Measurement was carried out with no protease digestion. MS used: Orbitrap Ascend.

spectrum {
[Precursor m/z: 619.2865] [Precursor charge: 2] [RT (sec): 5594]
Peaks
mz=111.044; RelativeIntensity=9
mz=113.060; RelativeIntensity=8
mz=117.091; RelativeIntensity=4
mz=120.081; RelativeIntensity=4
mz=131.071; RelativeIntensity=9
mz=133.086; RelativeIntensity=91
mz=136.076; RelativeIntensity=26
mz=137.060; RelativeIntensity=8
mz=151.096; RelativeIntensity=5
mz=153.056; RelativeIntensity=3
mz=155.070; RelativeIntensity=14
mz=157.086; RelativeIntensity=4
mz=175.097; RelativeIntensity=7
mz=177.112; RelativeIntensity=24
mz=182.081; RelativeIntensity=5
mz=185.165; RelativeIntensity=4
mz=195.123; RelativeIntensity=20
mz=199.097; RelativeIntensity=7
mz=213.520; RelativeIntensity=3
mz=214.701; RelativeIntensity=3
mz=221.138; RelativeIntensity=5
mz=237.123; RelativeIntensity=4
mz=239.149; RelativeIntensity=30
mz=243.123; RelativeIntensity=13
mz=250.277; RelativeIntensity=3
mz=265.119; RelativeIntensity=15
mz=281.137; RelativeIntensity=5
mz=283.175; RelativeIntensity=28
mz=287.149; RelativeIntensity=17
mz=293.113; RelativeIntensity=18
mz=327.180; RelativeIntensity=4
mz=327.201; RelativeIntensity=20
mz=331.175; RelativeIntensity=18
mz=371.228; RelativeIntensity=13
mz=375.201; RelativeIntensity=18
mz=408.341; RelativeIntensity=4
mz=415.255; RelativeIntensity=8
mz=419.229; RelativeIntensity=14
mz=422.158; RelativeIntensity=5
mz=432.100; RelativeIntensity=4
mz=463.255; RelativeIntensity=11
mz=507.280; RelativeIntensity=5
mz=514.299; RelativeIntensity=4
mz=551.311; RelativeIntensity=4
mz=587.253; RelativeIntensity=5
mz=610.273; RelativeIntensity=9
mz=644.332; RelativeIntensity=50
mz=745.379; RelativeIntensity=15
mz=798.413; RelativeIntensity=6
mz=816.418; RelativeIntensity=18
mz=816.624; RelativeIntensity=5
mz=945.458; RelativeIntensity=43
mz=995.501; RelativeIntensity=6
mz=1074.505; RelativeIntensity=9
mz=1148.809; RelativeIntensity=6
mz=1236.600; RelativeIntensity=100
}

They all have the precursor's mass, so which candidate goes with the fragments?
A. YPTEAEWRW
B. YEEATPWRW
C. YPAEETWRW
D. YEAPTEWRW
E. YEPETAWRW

B. Compare the matched b and y ions: 1 for A, 7 for B, 1 for C, 3 for D and 3 for E.

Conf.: firm
Matched peaks: imm. Y = 136.08 | a(2) = 265.12 | b(2) = 293.11 | b(3) = 422.16 | y(4) = 644.33 | y(5) = 745.38 | y(6)-H2O = 798.41 | y(6) = 816.42 | y(7) = 945.46 | y(8) = 1074.51